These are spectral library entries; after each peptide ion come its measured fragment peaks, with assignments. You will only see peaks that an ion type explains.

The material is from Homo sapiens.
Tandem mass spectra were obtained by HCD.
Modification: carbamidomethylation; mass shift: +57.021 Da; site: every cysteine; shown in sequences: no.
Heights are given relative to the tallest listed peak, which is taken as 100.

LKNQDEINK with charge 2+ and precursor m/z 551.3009
mz 129.10 intensity 100 = y1-H2O
mz 130.09 intensity 2 = y1-NH3
mz 147.11 intensity 9 = y1
mz 225.16 intensity 5 = b2-NH3
mz 242.19 intensity 18 = b2
mz 243.11 intensity 6 = internal NQ
mz 243.15 intensity 1 = y2-H2O
mz 244.09 intensity 1 = internal QD
mz 244.13 intensity 6 = y2-NH3
mz 261.16 intensity 17 = y2
mz 356.23 intensity 3 = b3
mz 374.24 intensity 8 = y3
mz 486.24 intensity 3 = y8-NH3^2
mz 487.18 intensity 3 = internal NQDE
mz 494.76 intensity 30 = y8^2
mz 503.29 intensity 9 = y4
mz 542.79 intensity 7 = parent-NH3^2
mz 543.29 intensity 7 = parent-NH3^2 13C
mz 599.32 intensity 8 = b5
mz 618.31 intensity 8 = y5
mz 711.33 intensity 3 = b6-NH3
mz 728.36 intensity 8 = b6
mz 746.37 intensity 8 = y6
mz 841.45 intensity 5 = b7
mz 843.38 intensity 11 = y7-NH3
mz 860.41 intensity 75 = y7
mz 955.48 intensity 2 = b8
mz 971.49 intensity 2 = y8-NH3
mz 988.50 intensity 5 = y8
Chance of being right: 99%

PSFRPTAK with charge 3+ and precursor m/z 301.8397
mz 112.09 intensity 2 = Imm-R-NH3
mz 120.08 intensity 5 = Imm-F
mz 129.10 intensity 47 = y1-H2O
mz 130.09 intensity 37 = y1-NH3
mz 147.11 intensity 34 = y1
mz 157.10 intensity 10 = a2
mz 185.09 intensity 7 = b2
mz 200.14 intensity 3 = y2-H2O
mz 207.11 intensity 22 = internal SF-CO
mz 218.15 intensity 9 = y2
mz 235.11 intensity 4 = internal SF
mz 244.63 intensity 2 = b4^2
mz 304.18 intensity 5 = internal FR
mz 319.20 intensity 2 = y3
mz 334.68 intensity 2 = b6-H2O^2
mz 343.68 intensity 5 = b6^2
mz 360.21 intensity 19 = y6^2
mz 391.21 intensity 27 = internal SFR
mz 394.72 intensity 6 = y7-H2O^2
mz 398.24 intensity 3 = y4-H2O
mz 403.73 intensity 100 = y7^2
mz 416.25 intensity 11 = y4
mz 488.27 intensity 5 = b4
mz 554.34 intensity 2 = y5-H2O
mz 555.33 intensity 8 = y5-NH3
mz 572.35 intensity 7 = y5
mz 668.35 intensity 2 = b6-H2O
mz 686.36 intensity 2 = b6
mz 719.42 intensity 2 = y6
mz 789.43 intensity 2 = y7-NH3
Chance of being right: 99%